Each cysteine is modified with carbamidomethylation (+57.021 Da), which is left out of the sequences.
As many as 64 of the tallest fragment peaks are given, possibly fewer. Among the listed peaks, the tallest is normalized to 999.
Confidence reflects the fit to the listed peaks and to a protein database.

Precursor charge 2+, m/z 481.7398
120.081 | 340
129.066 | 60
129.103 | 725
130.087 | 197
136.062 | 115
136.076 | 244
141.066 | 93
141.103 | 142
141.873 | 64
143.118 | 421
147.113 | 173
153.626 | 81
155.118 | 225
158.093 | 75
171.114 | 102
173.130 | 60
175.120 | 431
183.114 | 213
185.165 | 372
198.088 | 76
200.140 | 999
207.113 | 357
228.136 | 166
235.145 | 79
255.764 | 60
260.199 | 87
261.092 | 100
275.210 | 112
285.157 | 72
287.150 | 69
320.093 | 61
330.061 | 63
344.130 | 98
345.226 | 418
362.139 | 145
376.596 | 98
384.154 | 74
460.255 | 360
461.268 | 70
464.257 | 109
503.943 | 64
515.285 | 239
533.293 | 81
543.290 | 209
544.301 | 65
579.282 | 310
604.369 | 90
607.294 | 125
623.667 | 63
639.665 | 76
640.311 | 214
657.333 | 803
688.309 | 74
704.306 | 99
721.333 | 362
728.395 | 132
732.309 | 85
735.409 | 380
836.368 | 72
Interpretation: AGINM[+15.9949]DAVR
Match probability: 0.99
Error: -0.1 ppm | Share of listed intensity explained: 26% | Bond coverage: 6 of 8 | Precursor neutral mass: 961.465 Da
Ion assignments:
120.081 | 340 [n/a]
129.066 | 60 [b2]
129.103 | 725 [n/a]
130.087 | 197 [n/a]
136.062 | 115 [n/a]
136.076 | 244 [n/a]
141.066 | 93 [n/a]
141.103 | 142 [n/a]
141.873 | 64 [n/a]
143.118 | 421 [n/a]
147.113 | 173 [n/a]
153.626 | 81 [n/a]
155.118 | 225 [n/a]
158.093 | 75 [y1-NH3]
171.114 | 102 [n/a]
173.130 | 60 [n/a]
175.120 | 431 [y1]
183.114 | 213 [n/a]
185.165 | 372 [n/a]
198.088 | 76 [n/a]
200.140 | 999 [n/a]
207.113 | 357 [n/a]
228.136 | 166 [n/a]
235.145 | 79 [n/a]
255.764 | 60 [n/a]
260.199 | 87 [n/a]
261.092 | 100 [n/a]
275.210 | 112 [n/a]
285.157 | 72 [n/a]
287.150 | 69 [n/a]
320.093 | 61 [n/a]
330.061 | 63 [n/a]
344.130 | 98 [n/a]
345.226 | 418 [y3]
362.139 | 145 [n/a]
376.596 | 98 [n/a]
384.154 | 74 [n/a]
460.255 | 360 [y4]
461.268 | 70 [n/a]
464.257 | 109 [n/a]
503.943 | 64 [n/a]
515.285 | 239 [n/a]
533.293 | 81 [n/a]
543.290 | 209 [y5-CH4SO]
544.301 | 65 [n/a]
579.282 | 310 [n/a]
604.369 | 90 [n/a]
607.294 | 125 [y5]
623.667 | 63 [n/a]
639.665 | 76 [n/a]
640.311 | 214 [n/a]
657.333 | 803 [y6-CH4SO]
688.309 | 74 [n/a]
704.306 | 99 [y6-NH3]
721.333 | 362 [y6]
728.395 | 132 [n/a]
732.309 | 85 [n/a]
735.409 | 380 [n/a]
836.368 | 72 [n/a]

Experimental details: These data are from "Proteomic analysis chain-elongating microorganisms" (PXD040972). Recorded for this sample: organism: Clostridium kluyveri-dominated enrichment culture; material: cell pellet; medium: mineral medium. Protein cleavage by trypsin. Fragmentation was carried out by HCD, with Q Exactive as the instrument.